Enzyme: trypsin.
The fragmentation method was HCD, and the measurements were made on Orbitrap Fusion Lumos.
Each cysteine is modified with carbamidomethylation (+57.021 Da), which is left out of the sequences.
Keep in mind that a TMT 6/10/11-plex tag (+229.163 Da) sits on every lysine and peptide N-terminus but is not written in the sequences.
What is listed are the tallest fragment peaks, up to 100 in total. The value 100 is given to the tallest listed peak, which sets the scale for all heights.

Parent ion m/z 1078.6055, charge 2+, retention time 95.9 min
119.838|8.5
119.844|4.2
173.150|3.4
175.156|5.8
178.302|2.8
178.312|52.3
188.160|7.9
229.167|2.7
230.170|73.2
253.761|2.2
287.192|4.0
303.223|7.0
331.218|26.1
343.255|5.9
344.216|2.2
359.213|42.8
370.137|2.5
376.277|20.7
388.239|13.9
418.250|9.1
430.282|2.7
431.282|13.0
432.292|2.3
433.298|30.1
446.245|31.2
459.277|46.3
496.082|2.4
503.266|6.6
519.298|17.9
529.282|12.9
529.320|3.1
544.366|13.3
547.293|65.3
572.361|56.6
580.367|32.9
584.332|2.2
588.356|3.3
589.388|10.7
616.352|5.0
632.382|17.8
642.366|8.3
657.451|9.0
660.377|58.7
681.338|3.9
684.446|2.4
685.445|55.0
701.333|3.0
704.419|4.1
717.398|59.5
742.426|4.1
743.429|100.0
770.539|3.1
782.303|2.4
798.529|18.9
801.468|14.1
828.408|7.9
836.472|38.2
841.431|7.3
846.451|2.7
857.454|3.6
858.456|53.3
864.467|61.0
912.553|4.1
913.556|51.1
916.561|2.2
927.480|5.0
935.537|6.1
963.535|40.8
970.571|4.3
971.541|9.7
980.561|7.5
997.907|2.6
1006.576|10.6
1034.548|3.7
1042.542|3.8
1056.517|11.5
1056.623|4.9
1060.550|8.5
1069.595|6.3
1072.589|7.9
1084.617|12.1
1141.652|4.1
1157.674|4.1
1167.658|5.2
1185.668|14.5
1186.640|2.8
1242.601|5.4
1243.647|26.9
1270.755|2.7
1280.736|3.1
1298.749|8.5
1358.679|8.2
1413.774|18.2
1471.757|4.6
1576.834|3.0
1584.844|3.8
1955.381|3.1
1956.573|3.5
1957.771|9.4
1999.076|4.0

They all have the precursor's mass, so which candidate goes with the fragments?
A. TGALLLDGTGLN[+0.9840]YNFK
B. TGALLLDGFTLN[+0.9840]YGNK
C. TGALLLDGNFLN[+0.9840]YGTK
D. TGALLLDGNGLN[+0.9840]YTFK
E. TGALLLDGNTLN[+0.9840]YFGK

(E)

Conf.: 99%
Assignments: {"intact tag": 230.170, "a1": 303.223, "b1": 331.218, "y1": 376.277, "b2": 388.239, "a3": 431.282, "y2": 433.298, "b3": 459.277, "a4": 544.366, "b4": 572.361, "y3": 580.367, "a5": 657.451, "b5": 685.445, "y4": 743.429, "a6": 770.539, "b6": 798.529, "y5-NH3": 841.431, "y5": 858.456, "b7": 913.556, "b8": 970.571, "y6": 971.541, "a9": 1056.623, "precursor-H2O 2+": 1069.595, "y7": 1072.589, "b9": 1084.617, "a10": 1157.674, "b10-H2O": 1167.658, "b10": 1185.668, "y8": 1186.640, "y9": 1243.647, "a11": 1270.755, "b11-H2O": 1280.736, "b11": 1298.749, "y10": 1358.679, "b12": 1413.774, "y11": 1471.757, "b13": 1576.834, "y12": 1584.844}